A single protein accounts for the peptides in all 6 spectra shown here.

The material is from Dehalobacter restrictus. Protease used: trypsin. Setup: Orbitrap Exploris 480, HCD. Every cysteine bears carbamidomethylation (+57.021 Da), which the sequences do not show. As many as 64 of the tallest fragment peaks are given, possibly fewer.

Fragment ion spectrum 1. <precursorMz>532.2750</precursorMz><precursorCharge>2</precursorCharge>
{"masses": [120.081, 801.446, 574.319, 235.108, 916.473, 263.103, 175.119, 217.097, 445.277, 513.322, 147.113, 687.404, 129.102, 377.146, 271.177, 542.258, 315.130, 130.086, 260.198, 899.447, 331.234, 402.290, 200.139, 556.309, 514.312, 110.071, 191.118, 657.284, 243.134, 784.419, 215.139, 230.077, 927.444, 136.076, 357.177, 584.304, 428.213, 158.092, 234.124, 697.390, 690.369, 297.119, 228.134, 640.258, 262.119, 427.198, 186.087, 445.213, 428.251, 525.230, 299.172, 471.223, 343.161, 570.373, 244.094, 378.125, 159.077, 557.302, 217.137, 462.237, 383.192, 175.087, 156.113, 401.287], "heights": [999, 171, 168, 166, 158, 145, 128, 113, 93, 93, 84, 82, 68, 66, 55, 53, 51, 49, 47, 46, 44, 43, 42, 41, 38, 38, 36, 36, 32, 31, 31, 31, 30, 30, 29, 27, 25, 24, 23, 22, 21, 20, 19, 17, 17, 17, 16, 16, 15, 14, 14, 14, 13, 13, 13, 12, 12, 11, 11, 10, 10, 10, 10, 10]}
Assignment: FDNIENALK
Probability: 99%
Fragment matches: 147.113 (y1), 260.198 (y2), 331.234 (y3), 445.277 (y4), 574.319 (y5), 687.404 (y6), 801.446 (y7), 916.473 (y8), 263.103 (b2), 377.146 (b3), 129.102 (y1-H2O), 130.086 (y1-NH3), 428.251 (y4-NH3), 556.309 (y5-H2O), 784.419 (y7-NH3), 899.447 (y8-NH3), 235.108 (a2), 158.092 (NA-CO internal), 186.087 (NA internal), 200.139 (NI-CO internal), 215.139 (IE-CO internal), 228.134 (NI internal), 230.077 (DN internal), 243.134 (IE internal), 244.094 (EN internal), 297.119 (ENA-H2O internal), 299.172 (NAL internal), 315.130 (ENA internal), 343.161 (DNI internal), 357.177 (NIE internal), 428.213 (IENA internal), 471.223 (NIEN internal), 120.081 (F immonium)

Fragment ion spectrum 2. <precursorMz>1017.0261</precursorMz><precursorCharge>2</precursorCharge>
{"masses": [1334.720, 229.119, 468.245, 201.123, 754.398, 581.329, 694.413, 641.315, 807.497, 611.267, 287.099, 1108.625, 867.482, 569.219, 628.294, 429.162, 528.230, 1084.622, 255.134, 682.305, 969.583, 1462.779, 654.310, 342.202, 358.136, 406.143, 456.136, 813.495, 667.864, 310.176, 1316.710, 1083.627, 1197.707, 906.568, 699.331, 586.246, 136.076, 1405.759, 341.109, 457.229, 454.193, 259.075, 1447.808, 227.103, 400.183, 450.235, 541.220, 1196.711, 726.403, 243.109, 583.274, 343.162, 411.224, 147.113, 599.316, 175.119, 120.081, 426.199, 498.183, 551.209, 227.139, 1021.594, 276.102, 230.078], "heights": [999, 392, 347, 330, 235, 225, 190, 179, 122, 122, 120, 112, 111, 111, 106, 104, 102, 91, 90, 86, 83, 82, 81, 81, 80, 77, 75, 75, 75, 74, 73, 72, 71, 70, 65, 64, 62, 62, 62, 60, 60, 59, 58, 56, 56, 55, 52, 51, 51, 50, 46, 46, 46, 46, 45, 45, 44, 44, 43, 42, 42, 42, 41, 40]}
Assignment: DLLDNGAPESDVLLIGTYK
Probability: 99%
Fragment matches: 147.113 (y1), 310.176 (y2), 411.224 (y3), 468.245 (y4), 581.329 (y5), 694.413 (y6), 807.497 (y7), 906.568 (y8), 1021.594 (y9), 1108.625 (y10), 1334.720 (y12), 667.864 (y12^2), 1405.759 (y13), 1462.779 (y14), 229.119 (b2), 342.202 (b3), 457.229 (b4), 628.294 (b6), 699.331 (b7), 450.235 (y4-H2O), 1316.710 (y12-H2O), 611.267 (b6-NH3), 682.305 (b7-NH3), 201.123 (a2), 227.103 (PE internal), 230.078 (DN internal), 243.109 (NGA internal), 287.099 (DNG internal), 343.162 (LDN internal), 358.136 (DNGA internal), 400.183 (LDNG internal), 429.162 (PESD internal), 528.230 (PESDV internal), 641.315 (PESDVL internal), 136.076 (Y immonium)

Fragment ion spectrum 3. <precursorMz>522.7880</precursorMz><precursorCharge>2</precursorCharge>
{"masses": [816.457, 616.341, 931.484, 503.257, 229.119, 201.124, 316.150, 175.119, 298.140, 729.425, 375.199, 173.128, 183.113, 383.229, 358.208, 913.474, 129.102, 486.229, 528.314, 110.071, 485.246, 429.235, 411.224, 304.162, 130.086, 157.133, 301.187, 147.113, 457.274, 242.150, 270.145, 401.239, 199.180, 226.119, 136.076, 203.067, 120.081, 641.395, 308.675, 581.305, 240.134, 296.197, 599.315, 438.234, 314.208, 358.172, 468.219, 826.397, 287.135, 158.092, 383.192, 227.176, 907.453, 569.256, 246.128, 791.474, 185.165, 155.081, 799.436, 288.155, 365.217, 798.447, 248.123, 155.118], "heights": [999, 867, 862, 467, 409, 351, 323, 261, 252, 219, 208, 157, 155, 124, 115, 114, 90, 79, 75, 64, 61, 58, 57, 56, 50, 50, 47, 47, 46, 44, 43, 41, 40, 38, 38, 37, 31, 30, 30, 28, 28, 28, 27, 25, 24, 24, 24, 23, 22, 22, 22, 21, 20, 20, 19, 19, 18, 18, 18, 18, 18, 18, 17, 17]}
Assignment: IDSLLQAER
Probability: 99%
Fragment matches: 175.119 (y1), 304.162 (y2), 375.199 (y3), 503.257 (y4), 616.341 (y5), 308.675 (y5^2), 729.425 (y6), 365.217 (y6^2), 816.457 (y7), 931.484 (y8), 229.119 (b2), 316.150 (b3), 429.235 (b4), 158.092 (y1-NH3), 287.135 (y2-NH3), 358.172 (y3-NH3), 485.246 (y4-H2O), 486.229 (y4-NH3), 599.315 (y5-NH3), 798.447 (y7-H2O), 799.436 (y7-NH3), 913.474 (y8-H2O), 298.140 (b3-H2O), 411.224 (b4-H2O), 201.124 (a2), 288.155 (a3), 401.239 (a4), 199.180 (LL-CO internal), 203.067 (DS internal), 227.176 (LL internal), 242.150 (LQ internal), 296.197 (SLL-H2O internal), 314.208 (SLL internal)

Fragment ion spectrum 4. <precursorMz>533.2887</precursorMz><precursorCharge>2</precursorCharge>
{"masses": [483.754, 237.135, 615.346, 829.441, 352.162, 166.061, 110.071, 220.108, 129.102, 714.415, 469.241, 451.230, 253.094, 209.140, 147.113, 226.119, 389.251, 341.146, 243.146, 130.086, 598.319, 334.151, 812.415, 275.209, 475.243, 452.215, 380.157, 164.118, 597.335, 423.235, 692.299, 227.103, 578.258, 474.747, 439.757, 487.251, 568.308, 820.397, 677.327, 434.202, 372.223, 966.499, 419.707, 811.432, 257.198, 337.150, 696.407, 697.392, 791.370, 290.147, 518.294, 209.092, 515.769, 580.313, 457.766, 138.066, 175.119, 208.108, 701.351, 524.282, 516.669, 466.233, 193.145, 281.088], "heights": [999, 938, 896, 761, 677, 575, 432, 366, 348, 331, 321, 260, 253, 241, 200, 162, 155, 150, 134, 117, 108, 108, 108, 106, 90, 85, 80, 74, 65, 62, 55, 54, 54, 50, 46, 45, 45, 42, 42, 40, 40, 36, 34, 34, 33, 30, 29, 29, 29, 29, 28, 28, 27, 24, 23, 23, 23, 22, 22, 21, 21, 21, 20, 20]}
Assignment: VHDVPENKK
Probability: 99%
Fragment matches: 147.113 (y1), 275.209 (y2), 389.251 (y3), 518.294 (y4), 615.346 (y5), 714.415 (y6), 829.441 (y7), 966.499 (y8), 483.754 (y8^2), 237.135 (b2), 352.162 (b3), 451.230 (b4), 226.119 (b4^2), 677.327 (b6), 791.370 (b7), 129.102 (y1-H2O), 130.086 (y1-NH3), 257.198 (y2-H2O), 372.223 (y3-NH3), 597.335 (y5-H2O), 598.319 (y5-NH3), 696.407 (y6-H2O), 697.392 (y6-NH3), 811.432 (y7-H2O), 812.415 (y7-NH3), 474.747 (y8-H2O^2), 475.243 (y8-NH3^2), 334.151 (b3-H2O), 209.140 (a2), 423.235 (a4), 524.282 (precursor-H2O^2), 209.092 (PE-H2O internal), 227.103 (PE internal), 243.146 (NK internal), 253.094 (HD internal), 341.146 (PEN internal), 469.241 (PENK internal), 110.071 (H immonium)

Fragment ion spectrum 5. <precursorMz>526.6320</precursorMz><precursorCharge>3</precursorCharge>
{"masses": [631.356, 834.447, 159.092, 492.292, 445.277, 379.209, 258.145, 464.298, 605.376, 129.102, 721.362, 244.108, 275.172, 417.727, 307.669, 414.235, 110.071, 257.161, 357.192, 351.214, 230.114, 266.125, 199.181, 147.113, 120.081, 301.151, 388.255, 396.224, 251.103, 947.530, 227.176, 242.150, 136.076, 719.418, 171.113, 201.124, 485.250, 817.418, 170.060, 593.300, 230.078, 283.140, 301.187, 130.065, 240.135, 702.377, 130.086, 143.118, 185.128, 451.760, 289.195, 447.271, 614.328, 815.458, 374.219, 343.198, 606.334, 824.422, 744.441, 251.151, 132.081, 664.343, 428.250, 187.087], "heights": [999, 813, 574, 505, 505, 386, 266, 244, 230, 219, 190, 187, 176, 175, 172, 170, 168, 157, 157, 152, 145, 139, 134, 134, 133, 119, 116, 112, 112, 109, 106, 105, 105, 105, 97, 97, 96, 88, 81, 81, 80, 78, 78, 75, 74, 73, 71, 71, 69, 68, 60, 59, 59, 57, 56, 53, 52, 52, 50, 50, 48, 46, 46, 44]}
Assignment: LGAHIINDIWGLQK
Probability: 99%
Fragment matches: 147.113 (y1), 275.172 (y2), 388.255 (y3), 445.277 (y4), 631.356 (y5), 744.441 (y6), 171.113 (b2), 242.150 (b3), 379.209 (b4), 492.292 (b5), 605.376 (b6), 719.418 (b7), 834.447 (b8), 417.727 (b8^2), 947.530 (b9), 129.102 (y1-H2O), 130.086 (y1-NH3), 257.161 (y2-H2O), 258.145 (y2-NH3), 428.250 (y4-NH3), 614.328 (y5-NH3), 307.669 (y5-NH3^2), 817.418 (b8-NH3), 143.118 (a2), 351.214 (a4), 464.298 (a5), 199.181 (II-CO internal), 227.176 (II internal), 230.078 (ND internal), 244.108 (WG internal), 251.151 (HI internal), 266.125 (GAH internal), 357.192 (IWG internal), 485.250 (WGLQ internal), 110.071 (H immonium), 159.092 (W immonium)

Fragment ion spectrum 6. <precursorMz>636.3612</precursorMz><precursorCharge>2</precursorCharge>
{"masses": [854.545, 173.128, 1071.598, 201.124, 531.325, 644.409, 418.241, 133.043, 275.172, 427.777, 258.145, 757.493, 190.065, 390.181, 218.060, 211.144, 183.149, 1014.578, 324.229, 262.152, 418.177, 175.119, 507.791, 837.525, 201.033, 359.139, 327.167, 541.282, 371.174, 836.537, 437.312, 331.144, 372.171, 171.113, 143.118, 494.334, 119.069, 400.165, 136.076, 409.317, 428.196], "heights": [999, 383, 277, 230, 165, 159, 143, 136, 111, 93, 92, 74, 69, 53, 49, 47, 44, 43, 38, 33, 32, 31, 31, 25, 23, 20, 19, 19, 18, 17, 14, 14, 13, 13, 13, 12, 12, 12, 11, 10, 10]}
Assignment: SLGCPLLLGVSR
Probability: 99%
Fragment matches: 175.119 (y1), 262.152 (y2), 418.241 (y4), 531.325 (y5), 644.409 (y6), 757.493 (y7), 854.545 (y8), 427.777 (y8^2), 1014.578 (y9), 507.791 (y9^2), 1071.598 (y10), 201.124 (b2), 258.145 (b3), 418.177 (b4), 836.537 (y8-H2O), 837.525 (y8-NH3), 400.165 (b4-H2O), 173.128 (a2), 390.181 (a4), 143.118 (LG-CO internal), 171.113 (LG internal), 183.149 (PL-CO internal), 190.065 (GC-CO internal), 211.144 (PL internal), 218.060 (GC internal), 324.229 (PLL internal), 331.144 (LGC internal), 371.174 (CPL internal), 428.196 (LGCP internal), 437.312 (PLLL internal), 494.334 (PLLLG internal), 133.043 (C(cam) immonium)

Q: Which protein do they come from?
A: Dihydropteroate synthase (folP, A0A857DDS3).

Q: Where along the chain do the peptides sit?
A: IDSLLQAER (14-22), DLLDNGAPESDVLLIGTYK (75-93), FDNIENALK (163-171), LGAHIINDIWGLQK (238-251), SLGCPLLLGVSR (332-343), VHDVPENKK (379-387).

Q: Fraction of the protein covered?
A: Coverage by residue: 72 of 407 (18%).